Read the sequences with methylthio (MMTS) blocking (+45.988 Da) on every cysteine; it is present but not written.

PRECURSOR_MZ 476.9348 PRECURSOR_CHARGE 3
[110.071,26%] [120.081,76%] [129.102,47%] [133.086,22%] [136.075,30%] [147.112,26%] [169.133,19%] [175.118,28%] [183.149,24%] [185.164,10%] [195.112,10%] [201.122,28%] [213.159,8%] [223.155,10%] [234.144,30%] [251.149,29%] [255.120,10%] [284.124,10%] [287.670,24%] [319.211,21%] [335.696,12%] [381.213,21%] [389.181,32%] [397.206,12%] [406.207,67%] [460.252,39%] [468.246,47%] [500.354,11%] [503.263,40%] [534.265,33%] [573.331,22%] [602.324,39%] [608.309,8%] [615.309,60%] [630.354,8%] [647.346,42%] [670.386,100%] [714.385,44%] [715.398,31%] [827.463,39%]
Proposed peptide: KYNPVIVFSFSK (99%)
Chemical formula: C70H105N15O17; Monoisotopic mass: 1427.7813 Da; Explained intensity: 51%; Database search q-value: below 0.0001; Protein: ATP-dependent RNA helicase DOB1 (MTR4, P47047); Precursor neutral mass: 1427.783 Da
What each peak is:
[110.071,26%](?) [120.081,76%](imm(F)) [129.102,47%](y1-H2O) [133.086,22%](?) [136.075,30%](imm(Y)) [147.112,26%](y1) [169.133,19%](?) [175.118,28%](?) [183.149,24%](?) [185.164,10%](internal VI-CO) [195.112,10%](?) [201.122,28%](?) [213.159,8%](internal VI) [223.155,10%](?) [234.144,30%](y2) [251.149,29%](?) [255.120,10%](?) [284.124,10%](?) [287.670,24%](?) [319.211,21%](?) [335.696,12%](?) [381.213,21%](y3) [389.181,32%](b3-NH3) [397.206,12%](?) [406.207,67%](b3) [460.252,39%](?) [468.246,47%](y4) [500.354,11%](?) [503.263,40%](b4) [534.265,33%](?) [573.331,22%](?) [602.324,39%](b5) [608.309,8%](?) [615.309,60%](y5) [630.354,8%](?) [647.346,42%](?) [670.386,100%](?) [714.385,44%](y6) [715.398,31%](?) [827.463,39%](y7)

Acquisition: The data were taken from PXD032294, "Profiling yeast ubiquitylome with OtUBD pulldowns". Source species: Saccharomyces cerevisiae. Sample details: material: whole cell lysate, affinity pulldown eluate; medium: YPD; time: mid-exponential phase. Proteolytic enzyme: trypsin. Which instrument? Q Exactive.